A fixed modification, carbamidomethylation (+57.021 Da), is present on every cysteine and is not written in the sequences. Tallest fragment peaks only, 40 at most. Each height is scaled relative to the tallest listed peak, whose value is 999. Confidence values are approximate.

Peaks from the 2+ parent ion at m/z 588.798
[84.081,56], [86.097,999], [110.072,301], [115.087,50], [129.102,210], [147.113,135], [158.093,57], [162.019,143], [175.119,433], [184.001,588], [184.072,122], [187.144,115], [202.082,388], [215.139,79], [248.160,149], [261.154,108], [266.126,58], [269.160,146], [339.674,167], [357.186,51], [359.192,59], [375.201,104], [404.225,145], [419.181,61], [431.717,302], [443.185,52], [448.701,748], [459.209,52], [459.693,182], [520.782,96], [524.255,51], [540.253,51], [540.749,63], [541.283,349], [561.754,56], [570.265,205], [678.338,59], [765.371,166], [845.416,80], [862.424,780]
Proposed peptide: GGSLPSHHQTR (confidence 0.99)
Modifications: none
Calculated monoisotopic mass: 1175.5796 Da
Matched intensity: 55%
Cleavages seen: 7 of 10
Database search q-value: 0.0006
Protein: Basement membrane-specific heparan sulfate proteoglycan core protein (HSPG2, P98160)
Organism: Homo sapiens
Residues whose order the peaks leave open: G1-S3, Q9-T10
Fragment ions: 175.119 [y1] | 404.225 [y3] | 541.283 [y4] | 678.338 [y5] | 339.674 [y5(2+)] | 765.371 [y6] | 862.424 [y7] | 431.717 [y7(2+)] | 202.082 [b3] | 158.093 [y1-NH3] | 524.255 [y4-NH3] | 184.072 [b3-H2O] | 266.126 [internal HQ] | 459.209 [internal PSHH] | 86.097 [immonium L/I] | 110.072 [immonium H]

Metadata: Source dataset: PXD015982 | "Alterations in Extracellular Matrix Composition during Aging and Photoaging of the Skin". Sample source (organism): Homo sapiens. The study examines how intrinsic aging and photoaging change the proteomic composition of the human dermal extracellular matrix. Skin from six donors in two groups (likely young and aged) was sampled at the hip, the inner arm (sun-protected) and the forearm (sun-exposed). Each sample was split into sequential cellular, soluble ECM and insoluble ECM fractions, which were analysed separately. Recorded for this sample: material: skin, hip. Digestion: trypsin. Note that the instrument was LTQ Orbitrap Velos.